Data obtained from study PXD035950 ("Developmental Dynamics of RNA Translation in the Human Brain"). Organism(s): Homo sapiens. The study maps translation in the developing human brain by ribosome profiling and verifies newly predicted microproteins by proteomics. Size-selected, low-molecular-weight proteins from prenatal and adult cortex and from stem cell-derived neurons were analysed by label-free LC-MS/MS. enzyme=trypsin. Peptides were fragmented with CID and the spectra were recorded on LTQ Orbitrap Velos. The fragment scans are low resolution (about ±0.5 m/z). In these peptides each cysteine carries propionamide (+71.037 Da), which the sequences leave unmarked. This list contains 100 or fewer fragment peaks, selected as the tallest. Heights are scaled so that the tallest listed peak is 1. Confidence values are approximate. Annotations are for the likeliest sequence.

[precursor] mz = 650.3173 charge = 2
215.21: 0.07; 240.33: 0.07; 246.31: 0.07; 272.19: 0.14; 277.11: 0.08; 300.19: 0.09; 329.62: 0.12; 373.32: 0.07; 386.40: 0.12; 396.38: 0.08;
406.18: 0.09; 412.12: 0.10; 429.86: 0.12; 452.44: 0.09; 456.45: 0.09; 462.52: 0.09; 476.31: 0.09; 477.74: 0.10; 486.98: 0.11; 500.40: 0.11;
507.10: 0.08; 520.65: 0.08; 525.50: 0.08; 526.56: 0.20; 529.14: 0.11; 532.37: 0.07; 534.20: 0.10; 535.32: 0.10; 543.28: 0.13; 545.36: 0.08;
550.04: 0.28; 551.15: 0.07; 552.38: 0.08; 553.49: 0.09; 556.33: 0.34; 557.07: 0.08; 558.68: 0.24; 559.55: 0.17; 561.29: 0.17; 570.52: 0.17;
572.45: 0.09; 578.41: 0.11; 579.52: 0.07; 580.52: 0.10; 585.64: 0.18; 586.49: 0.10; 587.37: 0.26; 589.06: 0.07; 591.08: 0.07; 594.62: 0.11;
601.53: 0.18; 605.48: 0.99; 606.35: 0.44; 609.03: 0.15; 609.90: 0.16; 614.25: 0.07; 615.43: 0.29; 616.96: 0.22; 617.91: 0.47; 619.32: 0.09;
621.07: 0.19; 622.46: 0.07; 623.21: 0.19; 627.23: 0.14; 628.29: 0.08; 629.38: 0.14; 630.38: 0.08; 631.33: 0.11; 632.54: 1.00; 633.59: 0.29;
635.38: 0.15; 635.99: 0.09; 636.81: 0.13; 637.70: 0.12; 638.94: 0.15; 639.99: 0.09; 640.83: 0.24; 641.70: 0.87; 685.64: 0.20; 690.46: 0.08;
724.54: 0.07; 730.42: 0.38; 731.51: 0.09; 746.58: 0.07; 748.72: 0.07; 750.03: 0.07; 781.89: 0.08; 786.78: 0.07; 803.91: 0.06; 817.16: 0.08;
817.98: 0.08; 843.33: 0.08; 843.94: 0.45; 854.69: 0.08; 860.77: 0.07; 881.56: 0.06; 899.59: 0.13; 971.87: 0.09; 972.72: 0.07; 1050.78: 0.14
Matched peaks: 240.33 = b_3-H2O, 272.19 = y_2, 386.40 = y_3, 500.40 = y_4, 552.38 = b_6-H2O, 553.49 = b_6-NH3, 570.52 = b_6, 615.43 = y_5, 641.70 = parent-H2O(2+), 685.64 = b_7, 730.42 = y_6, 731.51 = y_6 M+1
Likeliest peptide: LSGAQIDDNNPR
Certainty: 99%
Competing matches: -
Modified residues: none
Formula: C52H86N18O21
Share of listed intensity explained: 17%
Bond coverage: 5 of 11
Neutral mass: 1298.620 Da
Termini: one end was not made by the enzyme
Stretches of unproven order: L1-I6, P11-R12